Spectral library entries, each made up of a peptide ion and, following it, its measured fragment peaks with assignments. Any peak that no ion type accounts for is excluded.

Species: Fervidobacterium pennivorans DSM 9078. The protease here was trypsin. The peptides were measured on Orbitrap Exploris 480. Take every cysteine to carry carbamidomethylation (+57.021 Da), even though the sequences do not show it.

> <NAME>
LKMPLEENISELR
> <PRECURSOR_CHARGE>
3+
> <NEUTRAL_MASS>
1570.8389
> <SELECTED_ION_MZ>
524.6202
m/e|Abundance|ion
175.119|57|y1
242.186|18|b2
288.203|100|y2
417.246|49|y3
504.277|63|y4
617.363|17|y5
731.402|15|y6
$$$$
Match confidence: confident